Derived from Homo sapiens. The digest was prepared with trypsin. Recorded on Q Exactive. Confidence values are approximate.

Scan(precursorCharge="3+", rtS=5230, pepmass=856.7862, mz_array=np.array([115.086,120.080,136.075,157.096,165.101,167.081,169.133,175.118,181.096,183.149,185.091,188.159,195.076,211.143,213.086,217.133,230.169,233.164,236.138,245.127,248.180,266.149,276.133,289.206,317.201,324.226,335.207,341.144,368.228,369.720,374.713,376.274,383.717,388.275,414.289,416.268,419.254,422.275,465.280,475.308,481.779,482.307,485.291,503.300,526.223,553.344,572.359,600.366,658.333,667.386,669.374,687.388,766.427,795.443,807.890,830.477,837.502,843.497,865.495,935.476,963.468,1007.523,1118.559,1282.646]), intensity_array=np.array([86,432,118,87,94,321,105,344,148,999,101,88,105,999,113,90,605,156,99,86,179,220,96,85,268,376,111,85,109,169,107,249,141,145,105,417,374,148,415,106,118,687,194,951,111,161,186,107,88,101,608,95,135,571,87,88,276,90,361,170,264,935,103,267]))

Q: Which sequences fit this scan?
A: [TMT6plex]-SVSPS[Phospho]PVPLLFQPDQNAPPIR
Estimated confidence: very high, 98%
Close rivals: -

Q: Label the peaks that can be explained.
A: 120.080 [imm. F], 157.096 [SP-CO internal], 167.081 [SP-H2O internal], 175.118 [y(1)], 183.149 [PL-CO internal], 185.091 [SP internal], 211.143 [PL internal], 213.086 [PD internal], 230.169 [cleaved tag], 266.149 [APP internal], 276.133 [FQ internal], 289.206 [a(1)], 317.201 [b(1)], 324.226 [PLL internal], 341.144 [QPD internal], 368.228 [y(3)-NH3], 388.275 [a(2)], 416.268 [b(2)], 465.280 [y(4)-NH3], 475.308 [a(3)], 482.307 [y(4)], 485.291 [b(3)-H2O], 503.300 [b(3)], 526.223 [PDQNA internal], 553.344 [y(5)], 667.386 [y(6)], 669.374 [b(5)-H3PO4], 766.427 [b(6)-H3PO4], 795.443 [y(7)], 865.495 [b(7)-H3PO4], 935.476 [a(7)], 963.468 [b(7)], 1007.523 [y(9)], 1118.559 [y(10)-NH3], 1282.646 [y(11)]

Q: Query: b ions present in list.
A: b1, b2, b3 and b7.

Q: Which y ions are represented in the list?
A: y1, y4, y5, y6, y7, y9 and y11.

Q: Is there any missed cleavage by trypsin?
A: None were missed.

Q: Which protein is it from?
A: Isoform 2 of Kinesin-like protein KIF23 (KIF23, Q02241-2), residues 682 to 702 (other genes whose proteins hold it: 1).